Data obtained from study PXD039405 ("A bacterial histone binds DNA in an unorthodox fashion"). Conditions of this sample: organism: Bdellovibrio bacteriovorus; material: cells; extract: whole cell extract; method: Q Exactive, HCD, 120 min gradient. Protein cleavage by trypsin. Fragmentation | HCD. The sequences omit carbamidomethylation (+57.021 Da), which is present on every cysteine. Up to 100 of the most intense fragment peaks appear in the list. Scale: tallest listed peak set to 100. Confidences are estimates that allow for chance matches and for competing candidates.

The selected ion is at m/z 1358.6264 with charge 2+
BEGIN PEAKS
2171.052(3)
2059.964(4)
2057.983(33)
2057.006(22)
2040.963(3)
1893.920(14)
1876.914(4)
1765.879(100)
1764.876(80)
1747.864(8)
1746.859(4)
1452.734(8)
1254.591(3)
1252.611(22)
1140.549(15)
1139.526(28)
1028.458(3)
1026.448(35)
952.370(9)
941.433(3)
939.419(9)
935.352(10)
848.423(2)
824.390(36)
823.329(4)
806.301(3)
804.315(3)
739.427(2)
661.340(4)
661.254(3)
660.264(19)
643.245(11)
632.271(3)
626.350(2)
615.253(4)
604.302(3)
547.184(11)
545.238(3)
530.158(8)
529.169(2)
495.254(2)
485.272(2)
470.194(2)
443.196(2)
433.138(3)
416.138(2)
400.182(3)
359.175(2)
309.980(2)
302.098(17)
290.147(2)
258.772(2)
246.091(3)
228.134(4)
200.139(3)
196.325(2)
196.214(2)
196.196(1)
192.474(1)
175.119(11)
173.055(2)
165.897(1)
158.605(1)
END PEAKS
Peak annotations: {"175.119": "y1", "290.147": "y2", "604.302": "y5", "824.390": "y7", "939.419": "y8", "1026.448": "y9", "1139.526": "y10", "1252.611": "y11", "1452.734": "y13", "1764.876": "y16", "1893.920": "y17", "173.055": "b2", "302.098": "b3", "433.138": "b4", "547.184": "b5", "660.264": "b6", "823.329": "b7", "952.370": "b8", "1746.859": "y16-H2O", "1747.864": "y16-NH3", "529.169": "b5-H2O", "530.158": "b5-NH3", "643.245": "b6-NH3", "806.301": "b7-NH3", "935.352": "b8-NH3", "632.271": "a6", "200.139": "internal NI-CO", "228.134": "internal NI", "246.091": "internal MN", "359.175": "internal MNI", "400.182": "internal PTNS", "626.350": "internal PTNSII", "1765.879": "y16 iso1"}
Sequence: DGEMNIYEPTNSIIISDYGSNIDR - secure
Modifications: none
Calculated monoisotopic mass: 2715.2334 Da
Mass error: +1.8 ppm
Share of listed intensity explained: 78%
Bonds covered: 16 of 23
Neutral mass: 2715.238 Da